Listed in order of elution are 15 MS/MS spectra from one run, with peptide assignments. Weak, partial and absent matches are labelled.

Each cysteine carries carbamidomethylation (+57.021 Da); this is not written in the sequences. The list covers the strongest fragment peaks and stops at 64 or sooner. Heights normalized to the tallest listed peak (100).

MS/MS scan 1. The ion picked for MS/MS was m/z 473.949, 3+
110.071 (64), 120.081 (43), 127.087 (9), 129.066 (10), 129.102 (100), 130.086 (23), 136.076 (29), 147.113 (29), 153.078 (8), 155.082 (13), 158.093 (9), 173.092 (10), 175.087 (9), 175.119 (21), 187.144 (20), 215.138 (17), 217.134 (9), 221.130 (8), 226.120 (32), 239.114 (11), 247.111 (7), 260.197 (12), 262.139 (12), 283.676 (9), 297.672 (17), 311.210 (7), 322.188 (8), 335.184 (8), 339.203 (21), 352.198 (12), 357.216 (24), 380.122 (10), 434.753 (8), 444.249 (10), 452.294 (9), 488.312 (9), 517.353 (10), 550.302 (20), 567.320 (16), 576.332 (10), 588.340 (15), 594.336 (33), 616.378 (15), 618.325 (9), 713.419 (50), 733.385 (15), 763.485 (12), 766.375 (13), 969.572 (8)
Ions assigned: 110.071 (immonium H); 129.102 (y1-H2O); 130.086 (y1-NH3); 147.113 (y1); 226.120 (b2-NH3); 262.139 (y2); 297.672 (b5++); 339.203 (b3-NH3); 352.198 (internal-ITH); 357.216 (y7++); 488.312 (y4); 576.332 (b5-H2O); 594.336 (b5); 616.378 (y6); 713.419 (y7)
Sequences that fit:
1) NKITHLPGALLDK (firm)

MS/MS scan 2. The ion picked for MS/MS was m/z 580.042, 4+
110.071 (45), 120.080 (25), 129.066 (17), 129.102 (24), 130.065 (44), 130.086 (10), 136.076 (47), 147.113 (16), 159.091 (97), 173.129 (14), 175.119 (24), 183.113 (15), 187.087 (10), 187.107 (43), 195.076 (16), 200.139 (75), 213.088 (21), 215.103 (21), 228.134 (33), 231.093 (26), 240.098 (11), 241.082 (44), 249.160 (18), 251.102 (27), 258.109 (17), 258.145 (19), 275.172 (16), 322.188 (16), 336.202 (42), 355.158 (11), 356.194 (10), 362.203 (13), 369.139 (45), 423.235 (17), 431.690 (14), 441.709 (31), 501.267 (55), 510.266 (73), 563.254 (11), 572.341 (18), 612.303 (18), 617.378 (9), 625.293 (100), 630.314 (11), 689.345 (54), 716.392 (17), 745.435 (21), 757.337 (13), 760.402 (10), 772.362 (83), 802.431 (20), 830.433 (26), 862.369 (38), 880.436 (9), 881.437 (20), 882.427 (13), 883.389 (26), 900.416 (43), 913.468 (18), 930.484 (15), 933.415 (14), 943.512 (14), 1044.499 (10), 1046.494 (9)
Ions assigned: 110.071 (immonium H); 129.102 (y1-H2O); 130.086 (y1-NH3); 147.113 (y1); 159.091 (immonium W); 258.145 (y2-NH3); 275.172 (y2); 336.202 (b3); 501.267 (y4); 612.303 (y5-H2O); 617.378 (b6); 630.314 (y5); 745.435 (b7); 900.416 (y7-NH3)
Sequences that fit:
1) VVHPLAQPKAEDDTWEPEQK (good)

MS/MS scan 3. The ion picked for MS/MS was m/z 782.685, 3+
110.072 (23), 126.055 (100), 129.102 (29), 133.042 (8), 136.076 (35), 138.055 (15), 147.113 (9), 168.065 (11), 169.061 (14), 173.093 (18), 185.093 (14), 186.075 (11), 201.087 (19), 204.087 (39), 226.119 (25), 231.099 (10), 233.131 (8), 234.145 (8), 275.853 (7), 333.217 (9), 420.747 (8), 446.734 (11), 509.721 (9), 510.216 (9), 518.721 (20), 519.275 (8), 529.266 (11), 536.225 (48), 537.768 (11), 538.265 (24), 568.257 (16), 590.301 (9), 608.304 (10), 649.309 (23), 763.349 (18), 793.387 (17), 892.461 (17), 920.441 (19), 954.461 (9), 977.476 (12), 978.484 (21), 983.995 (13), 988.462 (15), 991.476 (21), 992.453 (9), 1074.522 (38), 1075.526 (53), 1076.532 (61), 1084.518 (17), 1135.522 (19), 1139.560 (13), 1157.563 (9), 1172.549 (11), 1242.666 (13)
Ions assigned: 129.102 (y1-H2O); 133.042 (immonium C(cam)); 136.076 (immonium Y); 147.113 (y1); 173.093 (a2); 201.087 (b2); 234.145 (y2); 333.217 (y3); 519.275 (y5); 920.441 (y9); 991.476 (y10)
Sequences that fit:
1) AETEDSGKYTCIASNEAGEVSK (good)
Further peaks fit a co-eluting peptide: GQPREPQVYTLPPSREEMTK/3 at m/z 781.73, with 793.387 (y6); 892.461 (b8); 977.476 (y8); 1074.522 (y9)

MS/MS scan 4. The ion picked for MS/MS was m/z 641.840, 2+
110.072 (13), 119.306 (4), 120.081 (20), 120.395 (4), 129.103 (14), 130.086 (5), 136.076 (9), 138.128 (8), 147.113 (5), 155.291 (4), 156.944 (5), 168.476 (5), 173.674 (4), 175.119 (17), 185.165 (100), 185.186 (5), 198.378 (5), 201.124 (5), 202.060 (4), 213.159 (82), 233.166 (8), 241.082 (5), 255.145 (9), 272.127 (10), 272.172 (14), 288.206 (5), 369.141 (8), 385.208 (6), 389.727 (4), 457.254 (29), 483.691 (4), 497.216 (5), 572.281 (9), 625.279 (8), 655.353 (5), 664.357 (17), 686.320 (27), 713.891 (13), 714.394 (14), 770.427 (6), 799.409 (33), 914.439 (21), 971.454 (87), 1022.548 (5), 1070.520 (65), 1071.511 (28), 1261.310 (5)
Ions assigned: 175.119 (y1); 185.165 (a2); 213.159 (b2); 255.145 (y2-NH3); 272.127 (internal-VGD); 272.172 (y2); 385.208 (internal-LVGD); 457.254 (y4); 572.281 (y5); 686.320 (y6); 799.409 (y7); 914.439 (y8); 971.454 (y9); 1070.520 (y10)
Sequences that fit:
1) VLVGDLNDNAPR (firm)

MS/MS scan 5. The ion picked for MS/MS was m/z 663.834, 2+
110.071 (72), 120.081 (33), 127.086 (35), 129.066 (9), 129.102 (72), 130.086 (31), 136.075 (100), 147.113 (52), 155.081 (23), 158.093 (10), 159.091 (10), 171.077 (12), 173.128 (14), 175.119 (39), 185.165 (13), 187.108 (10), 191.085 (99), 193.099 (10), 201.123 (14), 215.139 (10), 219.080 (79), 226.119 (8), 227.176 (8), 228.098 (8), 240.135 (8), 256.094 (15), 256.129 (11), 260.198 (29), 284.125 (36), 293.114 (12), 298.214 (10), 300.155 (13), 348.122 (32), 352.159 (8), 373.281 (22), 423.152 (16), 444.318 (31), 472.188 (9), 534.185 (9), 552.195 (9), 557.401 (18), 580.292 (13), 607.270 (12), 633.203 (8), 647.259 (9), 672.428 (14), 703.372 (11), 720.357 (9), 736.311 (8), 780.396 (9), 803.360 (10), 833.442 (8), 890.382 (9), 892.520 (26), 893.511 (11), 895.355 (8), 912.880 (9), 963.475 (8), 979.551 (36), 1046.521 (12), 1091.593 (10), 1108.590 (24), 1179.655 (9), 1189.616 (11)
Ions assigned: 129.102 (y1-H2O); 130.086 (y1-NH3); 136.075 (immonium Y); 147.113 (y1); 155.081 (b2-CH4SO); 191.085 (a2); 219.080 (b2); 227.176 (internal-LL); 260.198 (y2); 284.125 (b3-CH4SO); 298.214 (internal-IAL); 300.155 (internal-DIA); 348.122 (b3); 373.281 (y3); 423.152 (internal-SGYD); 444.318 (y4); 557.401 (y5); 672.428 (y6); 892.520 (y8); 979.551 (y9); 1108.590 (y10)
Sequences that fit:
1) M[Oxidation]AESGYDIALLK (firm)

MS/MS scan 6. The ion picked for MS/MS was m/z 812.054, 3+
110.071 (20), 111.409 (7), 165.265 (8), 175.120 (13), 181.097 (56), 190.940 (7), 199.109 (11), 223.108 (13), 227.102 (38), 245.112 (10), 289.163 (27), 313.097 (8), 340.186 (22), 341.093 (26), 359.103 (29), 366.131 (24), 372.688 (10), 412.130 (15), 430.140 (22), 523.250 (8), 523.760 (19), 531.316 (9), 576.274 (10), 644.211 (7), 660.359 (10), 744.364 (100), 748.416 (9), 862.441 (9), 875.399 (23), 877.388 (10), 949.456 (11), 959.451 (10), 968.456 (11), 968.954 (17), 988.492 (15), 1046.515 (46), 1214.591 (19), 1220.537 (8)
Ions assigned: 175.120 (y1); 289.163 (y2); 340.186 (internal-LEP); 372.688 (y7++); 576.274 (y5); 744.364 (y7); 875.399 (y8); 877.388 (b7); 988.492 (y9); 1214.591 (y11)
Sequences that fit:
1) VCKDM[Oxidation]NLTLEPEIMPAATDNR (good)

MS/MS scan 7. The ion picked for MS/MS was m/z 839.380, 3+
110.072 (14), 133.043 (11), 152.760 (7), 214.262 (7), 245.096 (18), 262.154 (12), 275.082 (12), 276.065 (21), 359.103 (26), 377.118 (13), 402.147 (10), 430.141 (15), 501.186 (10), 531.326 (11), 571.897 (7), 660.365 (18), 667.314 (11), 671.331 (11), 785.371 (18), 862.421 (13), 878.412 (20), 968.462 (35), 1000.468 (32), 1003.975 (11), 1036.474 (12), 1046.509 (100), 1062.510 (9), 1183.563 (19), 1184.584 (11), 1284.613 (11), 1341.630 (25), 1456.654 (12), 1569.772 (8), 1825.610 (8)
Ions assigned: 110.072 (immonium H); 133.043 (a1); 245.096 (internal-PM[Oxidation]); 262.154 (y2); 275.082 (b2); 359.103 (b3-NH3); 430.141 (b4-NH3); 501.186 (b5-NH3); 531.326 (y5); 660.365 (y6); 671.331 (y13++); 862.421 (y8); 1046.509 (y10); 1062.510 (y20-NH3++); 1183.563 (y11); 1284.613 (y12); 1341.630 (y13)
Sequences that fit:
1) CNTAAPM[Oxidation]WLNGTHPSSDEGIVSR (good)

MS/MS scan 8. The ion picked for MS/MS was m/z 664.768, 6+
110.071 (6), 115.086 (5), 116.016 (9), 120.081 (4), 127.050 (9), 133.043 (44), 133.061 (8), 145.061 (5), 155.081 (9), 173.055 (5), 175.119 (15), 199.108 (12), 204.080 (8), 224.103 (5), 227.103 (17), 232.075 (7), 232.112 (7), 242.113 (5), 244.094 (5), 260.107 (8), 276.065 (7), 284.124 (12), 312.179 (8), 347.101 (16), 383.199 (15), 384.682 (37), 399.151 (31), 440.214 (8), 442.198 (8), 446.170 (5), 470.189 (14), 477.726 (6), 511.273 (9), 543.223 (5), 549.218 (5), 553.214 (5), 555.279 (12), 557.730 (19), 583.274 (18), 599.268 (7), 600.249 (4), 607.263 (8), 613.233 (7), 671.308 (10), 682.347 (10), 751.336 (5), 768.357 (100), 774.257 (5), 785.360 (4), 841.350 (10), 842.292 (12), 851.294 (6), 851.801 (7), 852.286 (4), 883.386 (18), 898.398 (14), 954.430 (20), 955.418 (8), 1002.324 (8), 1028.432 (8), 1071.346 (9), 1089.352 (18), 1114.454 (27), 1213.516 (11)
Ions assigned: 110.071 (immonium H); 133.043 (immonium C(cam)); 145.061 (a2); 155.081 (internal-PG); 173.055 (b2); 175.119 (y1); 199.108 (internal-PE-CO); 204.080 (internal-CA-CO); 224.103 (internal-SPG-H2O); 227.103 (internal-PE); 232.075 (internal-CA); 232.112 (internal-CV-CO); 242.113 (internal-SPG); 244.094 (internal-GDA); 260.107 (internal-CV); 276.065 (internal-DC); 284.124 (internal-PEG); 312.179 (y2); 347.101 (internal-CAD); 384.682 (y6++); 399.151 (internal-PEGD); 442.198 (y7++); 446.170 (internal-GLDC); 470.189 (internal-PEGDA); 511.273 (y4); 543.223 (internal-PGLDC); 549.218 (y9-NH3++); 553.214 (b5); 557.730 (y9++); 583.274 (internal-PEGDAL); 599.268 (y16+++); 607.263 (y10++); 671.308 (y5); 751.336 (y6-NH3); 768.357 (y6); 774.257 (b14++); 785.360 (y14++); 841.350 (y15-NH3++); 842.292 (b7); 851.294 (b16++); 851.801 (b16++ 13C); 883.386 (y7); 898.398 (y16++); 954.430 (y8); 1002.324 (b8); 1071.346 (b9-H2O); 1089.352 (b9); 1114.454 (y9); 1213.516 (y10)
Sequences that fit:
1) GDGWHCECSPGSCGPGLDCVPEGDALVCADPCQAHR (firm)

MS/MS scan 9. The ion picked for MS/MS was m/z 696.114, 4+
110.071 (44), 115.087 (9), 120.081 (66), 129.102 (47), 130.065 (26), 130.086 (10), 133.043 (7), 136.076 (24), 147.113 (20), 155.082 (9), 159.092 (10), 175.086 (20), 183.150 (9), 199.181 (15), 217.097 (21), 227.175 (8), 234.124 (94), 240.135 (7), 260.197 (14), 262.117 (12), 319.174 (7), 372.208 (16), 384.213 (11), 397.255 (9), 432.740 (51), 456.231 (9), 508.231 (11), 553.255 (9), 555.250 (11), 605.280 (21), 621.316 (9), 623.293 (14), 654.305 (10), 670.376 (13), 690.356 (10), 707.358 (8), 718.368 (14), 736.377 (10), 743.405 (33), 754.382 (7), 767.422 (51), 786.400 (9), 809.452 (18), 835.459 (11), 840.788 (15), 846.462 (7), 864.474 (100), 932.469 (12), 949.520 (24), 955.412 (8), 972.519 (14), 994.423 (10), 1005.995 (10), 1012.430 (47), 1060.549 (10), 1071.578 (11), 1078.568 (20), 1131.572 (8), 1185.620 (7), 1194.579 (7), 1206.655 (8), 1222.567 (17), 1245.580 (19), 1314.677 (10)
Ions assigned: 110.071 (immonium H); 120.081 (immonium F); 129.102 (y1-H2O); 130.086 (y1-NH3); 136.076 (immonium Y); 147.113 (y1); 234.124 (a2); 260.197 (y2); 262.117 (b2); 840.788 (y22+++); 949.520 (y9); 1060.549 (y10-H2O); 1078.568 (y10); 1206.655 (y11); 1314.677 (b11-H2O)
Sequences that fit:
1) NFPDLDRIVYVNEKEGGPNNHLLK (good)
Further peaks fit a co-eluting peptide: MGNLHTWDGPLPPSWHIK/3 at m/z 696.01, with 397.255 (y3); 553.255 (b5); 654.305 (b6); 767.422 (y6); 864.474 (y7); 955.412 (b8); 1012.430 (b9); 1222.567 (b11)

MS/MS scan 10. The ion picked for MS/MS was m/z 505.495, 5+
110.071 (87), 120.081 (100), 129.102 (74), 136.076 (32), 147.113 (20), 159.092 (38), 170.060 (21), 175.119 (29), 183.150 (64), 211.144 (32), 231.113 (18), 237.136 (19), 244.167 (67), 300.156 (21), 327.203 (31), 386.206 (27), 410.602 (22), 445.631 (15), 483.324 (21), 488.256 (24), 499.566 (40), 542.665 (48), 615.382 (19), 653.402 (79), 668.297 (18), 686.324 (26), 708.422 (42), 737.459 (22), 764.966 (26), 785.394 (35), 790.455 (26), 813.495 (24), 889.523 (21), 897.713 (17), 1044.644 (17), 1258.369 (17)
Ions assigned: 110.071 (immonium H); 120.081 (immonium F); 129.102 (y1-H2O); 147.113 (y1); 183.150 (internal-PL-CO); 211.144 (internal-PL); 237.136 (internal-VH); 244.167 (y2); 300.156 (internal-LGE); 327.203 (y6++); 410.602 (y11+++); 542.665 (y15+++); 615.382 (y11++); 653.402 (y6); 708.422 (y13++); 764.966 (y14++); 790.455 (y7); 813.495 (y15++); 889.523 (y8)
Sequences that fit:
1) INLHSSFVPLGELKVVHPLAQPK (good)

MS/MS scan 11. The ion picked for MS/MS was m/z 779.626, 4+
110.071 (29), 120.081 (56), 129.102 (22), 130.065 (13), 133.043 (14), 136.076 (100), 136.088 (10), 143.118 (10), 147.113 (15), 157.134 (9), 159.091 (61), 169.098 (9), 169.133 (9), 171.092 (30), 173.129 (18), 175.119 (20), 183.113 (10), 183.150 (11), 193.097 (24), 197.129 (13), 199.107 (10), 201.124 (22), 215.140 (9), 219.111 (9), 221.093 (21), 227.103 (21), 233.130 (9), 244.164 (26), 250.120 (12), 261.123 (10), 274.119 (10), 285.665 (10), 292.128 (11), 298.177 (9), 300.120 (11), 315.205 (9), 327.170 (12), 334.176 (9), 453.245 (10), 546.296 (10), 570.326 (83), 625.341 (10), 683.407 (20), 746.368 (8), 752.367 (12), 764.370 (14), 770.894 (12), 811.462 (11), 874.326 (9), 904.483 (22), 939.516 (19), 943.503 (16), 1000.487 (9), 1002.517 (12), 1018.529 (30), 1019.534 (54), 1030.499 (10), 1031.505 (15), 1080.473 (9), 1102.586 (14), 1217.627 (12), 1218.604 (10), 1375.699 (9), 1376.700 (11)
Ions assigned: 129.102 (y1-H2O); 133.043 (immonium C(cam)); 136.076 (immonium Y); 147.113 (y1); 159.091 (immonium W); 169.098 (internal-AP); 173.129 (a2); 183.113 (b2-H2O); 197.129 (internal-TI-H2O); 201.124 (b2); 215.140 (internal-TI); 244.164 (y2); 274.119 (internal-SW); 285.665 (y6++); 292.128 (internal-YQ); 298.177 (y3-NH3); 315.205 (y3); 570.326 (y6); 683.407 (y7); 811.462 (y8); 939.516 (y9); 1018.529 (y18++); 1080.473 (b11); 1102.586 (y10); 1375.699 (y12); 1376.700 (y12 13C)
Sequences that fit:
1) VTISCSGSSSNIGNNYVSWYQQLPGTAPK (good)

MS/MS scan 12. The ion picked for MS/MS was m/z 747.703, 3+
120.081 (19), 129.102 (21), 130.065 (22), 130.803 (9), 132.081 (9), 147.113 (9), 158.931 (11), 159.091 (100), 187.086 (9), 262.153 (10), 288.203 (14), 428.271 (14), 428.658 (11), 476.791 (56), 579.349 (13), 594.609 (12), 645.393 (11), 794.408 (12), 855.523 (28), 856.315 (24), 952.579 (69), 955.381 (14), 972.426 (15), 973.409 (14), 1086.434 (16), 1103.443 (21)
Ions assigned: 120.081 (immonium F); 129.102 (y1-H2O); 147.113 (y1); 159.091 (immonium W); 428.271 (y8++); 428.658 (b7-NH3++); 476.791 (y9++); 579.349 (internal-PPLSAL); 645.393 (y6); 855.523 (y8); 856.315 (b7-NH3); 952.579 (y9); 955.381 (b8-NH3); 1086.434 (b9-NH3); 1103.443 (b9)
Sequences that fit:
1) QDFCHGQVMWPPLSALQVK (good)

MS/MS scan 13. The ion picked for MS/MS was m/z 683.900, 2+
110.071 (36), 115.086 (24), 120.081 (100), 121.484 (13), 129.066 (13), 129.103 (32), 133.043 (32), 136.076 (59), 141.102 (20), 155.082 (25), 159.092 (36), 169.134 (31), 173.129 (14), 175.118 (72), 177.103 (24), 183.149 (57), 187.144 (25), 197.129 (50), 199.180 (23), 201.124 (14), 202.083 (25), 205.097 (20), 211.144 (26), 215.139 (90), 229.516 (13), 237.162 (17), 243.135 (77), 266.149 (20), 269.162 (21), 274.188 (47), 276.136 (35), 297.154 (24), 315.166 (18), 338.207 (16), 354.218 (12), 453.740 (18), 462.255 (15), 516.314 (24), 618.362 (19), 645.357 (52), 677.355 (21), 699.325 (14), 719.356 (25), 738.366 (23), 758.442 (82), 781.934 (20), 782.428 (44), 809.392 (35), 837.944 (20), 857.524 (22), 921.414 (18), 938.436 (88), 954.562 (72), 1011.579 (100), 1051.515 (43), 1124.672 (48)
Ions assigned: 175.118 (y1); 215.139 (a2); 243.135 (b2); 274.188 (y2); 338.207 (b3-H2O); 516.314 (y4); 645.357 (y5); 758.442 (y6); 954.562 (y8); 1011.579 (y9); 1124.672 (y10)
Sequences that fit:
1) ELLGPVLELEVR (firm)

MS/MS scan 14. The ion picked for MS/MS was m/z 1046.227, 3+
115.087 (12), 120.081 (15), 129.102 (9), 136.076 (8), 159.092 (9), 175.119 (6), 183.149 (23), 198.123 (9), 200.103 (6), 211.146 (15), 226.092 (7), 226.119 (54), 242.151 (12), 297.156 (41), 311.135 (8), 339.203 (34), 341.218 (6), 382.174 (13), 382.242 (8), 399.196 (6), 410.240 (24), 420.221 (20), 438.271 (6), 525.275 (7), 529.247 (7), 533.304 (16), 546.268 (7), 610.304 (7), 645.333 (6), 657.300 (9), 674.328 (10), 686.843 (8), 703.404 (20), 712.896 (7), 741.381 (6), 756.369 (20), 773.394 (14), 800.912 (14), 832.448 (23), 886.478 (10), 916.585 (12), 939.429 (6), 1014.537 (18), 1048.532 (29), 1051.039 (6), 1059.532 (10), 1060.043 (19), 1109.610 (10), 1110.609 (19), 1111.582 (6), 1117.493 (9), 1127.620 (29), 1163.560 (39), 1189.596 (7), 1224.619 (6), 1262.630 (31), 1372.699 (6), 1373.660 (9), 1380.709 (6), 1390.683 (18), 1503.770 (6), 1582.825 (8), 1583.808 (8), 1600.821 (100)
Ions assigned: 120.081 (immonium F); 175.119 (y1); 183.149 (internal-LP-CO); 198.123 (internal-PQ-CO); 200.103 (b2); 211.146 (internal-LP); 226.119 (internal-PQ); 242.151 (internal-LQ); 297.156 (internal-PQA); 311.135 (b4-NH3); 339.203 (internal-QLP); 341.218 (internal-QVL); 382.174 (b5-NH3); 399.196 (b5); 410.240 (internal-LPQA); 420.221 (y4); 438.271 (internal-PIQV); 529.247 (b6-NH3); 533.304 (y5); 546.268 (b6); 657.300 (b7-NH3); 674.328 (b7); 686.843 (y13-H2O++); 703.404 (y7); 756.369 (b8-NH3); 773.394 (b8); 800.912 (y15++); 832.448 (y8); 886.478 (b9); 1014.537 (b10); 1048.532 (y10); 1109.610 (b11-H2O); 1110.609 (b11-NH3); 1127.620 (b11); 1163.560 (y11); 1262.630 (y12); 1373.660 (y13-NH3); 1390.683 (y13); 1503.770 (y14); 1582.825 (y15-H2O); 1583.808 (y15-NH3); 1600.821 (y15)
Sequences that fit:
1) QAGAAFQVLQLPQALPIQVDSEEGLLSTGR (firm)

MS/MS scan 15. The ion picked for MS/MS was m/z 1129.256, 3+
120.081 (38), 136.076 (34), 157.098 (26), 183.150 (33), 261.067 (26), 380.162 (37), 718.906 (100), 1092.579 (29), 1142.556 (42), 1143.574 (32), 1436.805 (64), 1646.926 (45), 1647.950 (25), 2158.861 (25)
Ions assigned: 718.906 (y14++); 1142.556 (b11); 1436.805 (y14); 1646.926 (y16)
Sequences that fit:
1) VASVDM[Oxidation]GPQQLPDGQSLPIPPVILAELGSDPTK (tentative)

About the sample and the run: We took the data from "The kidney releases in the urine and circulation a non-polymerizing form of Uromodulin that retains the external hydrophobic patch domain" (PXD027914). The analysed material came from Homo sapiens. Sample details: material: urine; method: Orbitrap Exploris 480, FAIMS 3 compensation voltages, 180 min gradient. enzyme=trypsin. Peptides were fragmented with HCD.